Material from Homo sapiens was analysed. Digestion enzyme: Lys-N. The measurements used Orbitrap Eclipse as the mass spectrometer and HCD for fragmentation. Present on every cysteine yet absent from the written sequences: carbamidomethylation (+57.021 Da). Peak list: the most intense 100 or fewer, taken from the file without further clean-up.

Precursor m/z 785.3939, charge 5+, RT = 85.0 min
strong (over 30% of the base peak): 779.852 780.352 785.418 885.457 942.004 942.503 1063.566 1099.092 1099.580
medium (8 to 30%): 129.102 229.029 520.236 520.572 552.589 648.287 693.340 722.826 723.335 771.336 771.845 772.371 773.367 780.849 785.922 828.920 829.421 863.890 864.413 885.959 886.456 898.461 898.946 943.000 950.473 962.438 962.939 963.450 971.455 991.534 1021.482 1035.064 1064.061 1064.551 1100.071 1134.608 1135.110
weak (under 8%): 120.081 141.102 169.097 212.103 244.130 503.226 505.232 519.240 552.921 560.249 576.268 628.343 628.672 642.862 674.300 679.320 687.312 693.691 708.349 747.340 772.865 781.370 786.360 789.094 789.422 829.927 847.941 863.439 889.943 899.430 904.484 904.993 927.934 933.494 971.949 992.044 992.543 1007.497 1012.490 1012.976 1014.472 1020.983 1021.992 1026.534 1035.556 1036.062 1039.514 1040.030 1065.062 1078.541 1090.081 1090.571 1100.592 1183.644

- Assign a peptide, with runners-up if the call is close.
  KDCVGPEVEKACANPAAGSVILLENLRFHVEEEGKG (99%)

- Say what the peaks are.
  y5 = 519.240, y6 = 648.287, y7 = 747.340, y13^2 = 772.371, y14^2 = 828.920, y15^2 = 885.457, y16^2 = 942.004, y16^3 = 628.343, y17^2 = 991.534, y18^2 = 1035.064, y19^2 = 1063.566, y20^2 = 1099.092, y21^2 = 1134.608, y22^3 = 789.094, b2 = 244.130, b4 = 503.226, b5 = 560.249, b9 = 1014.472, b12^2 = 687.312, b13^2 = 722.826, b14^2 = 779.852, b14^3 = 520.236, b15^3 = 552.589, b16^2 = 863.890, b16^3 = 576.268, b17^2 = 899.430, b18^2 = 927.934, b19^2 = 971.455, b20^2 = 1020.983, y16-NH3^2 = 933.494, y18-NH3^2 = 1026.534, y20-H2O^2 = 1090.081, b14-NH3^2 = 771.336, b19-H2O^2 = 962.438, internal PA-CO = 141.102, internal PA = 169.097, internal NP = 212.103, F immonium = 120.081, b14^3 iso1 = 520.572, b15^3 iso1 = 552.921, y16^3 iso1 = 628.672, b14-NH3^2 iso1 = 771.845, b14^2 iso1 = 780.352, b14^2 iso2 = 780.849, y22^3 iso1 = 789.422, y14^2 iso1 = 829.421, y14^2 iso2 = 829.927, y15^2 iso1 = 885.959, y15^2 iso2 = 886.456, y16^2 iso1 = 942.503, y16^2 iso2 = 943.000, b19-H2O^2 iso1 = 962.939, b19^2 iso1 = 971.949, y17^2 iso1 = 992.044, y17^2 iso2 = 992.543, b20^2 iso1 = 1021.482, b20^2 iso2 = 1021.992, y19^2 iso1 = 1064.061, y21^2 iso1 = 1135.110

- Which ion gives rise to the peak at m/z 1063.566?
  m/z 1063.566 corresponds to y19^2, i.e. the last 19 residues (GSVILLENLRFHVEEEGKG), charge 2+.

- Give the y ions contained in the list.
  y5, y6, y7, y13, y14, y15, y16, y17, y18, y19, y20, y21 and y22.

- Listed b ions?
  b2, b4, b5, b9, b12, b13, b14, b15, b16, b17, b18, b19 and b20.